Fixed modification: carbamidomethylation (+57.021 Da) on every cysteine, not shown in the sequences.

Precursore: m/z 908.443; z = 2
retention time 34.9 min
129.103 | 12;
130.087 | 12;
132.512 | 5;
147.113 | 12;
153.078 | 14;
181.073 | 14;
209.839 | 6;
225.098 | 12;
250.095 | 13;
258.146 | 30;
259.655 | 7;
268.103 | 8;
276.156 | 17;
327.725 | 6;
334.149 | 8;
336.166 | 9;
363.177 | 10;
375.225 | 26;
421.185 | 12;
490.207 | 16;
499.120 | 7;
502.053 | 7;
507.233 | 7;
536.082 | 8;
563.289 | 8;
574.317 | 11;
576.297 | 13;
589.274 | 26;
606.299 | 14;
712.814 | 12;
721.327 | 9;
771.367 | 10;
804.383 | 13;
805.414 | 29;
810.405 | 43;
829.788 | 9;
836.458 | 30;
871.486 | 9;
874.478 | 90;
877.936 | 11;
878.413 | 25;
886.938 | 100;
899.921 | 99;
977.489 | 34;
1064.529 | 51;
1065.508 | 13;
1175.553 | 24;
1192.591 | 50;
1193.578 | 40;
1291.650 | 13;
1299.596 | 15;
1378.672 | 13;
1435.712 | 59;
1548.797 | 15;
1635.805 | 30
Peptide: [Carbamyl]-HSLGSVQSTATQSNVEK, 0.99
Mods: carbamylation on the N-terminus
Calculated mass: 1814.8759 Da
Backbone bonds with an ion: 13 of 16
Protein's organism: Homo sapiens
Neutral mass: 1814.871 Da
Order not shown by the fragments: T9-A10, T11-Q12, S13-N14
Marked peaks: 129.103 is y1-H2O | 130.087 is y1-NH3 | 147.113 is y1 | 153.078 is a1 | 181.073 is b1 | 250.095 is b2-H2O | 258.146 is y2-H2O | 268.103 is b2 | 276.156 is y2 | 363.177 is b3-H2O | 375.225 is y3 | 507.233 is b5-H2O | 576.297 is y5 | 606.299 is b6-H2O | 712.814 is b14-NH3^2 | 721.327 is b14^2 | 805.414 is y7 | 899.921 is p-NH3^2 | 977.489 is y9 | 1064.529 is y10 | 1175.553 is y11-NH3 | 1192.591 is y11 | 1291.650 is y12 | 1378.672 is y13 | 1435.712 is y14 | 1548.797 is y15 | 1635.805 is y16

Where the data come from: The sample originates from Homo sapiens. Experimental condition: strain: U2OS; treatment: untreated; time: 0 h; extract: His10-SUMO-2 conjugate purification (denaturing). The protease here was trypsin. Precursors were fragmented using HCD.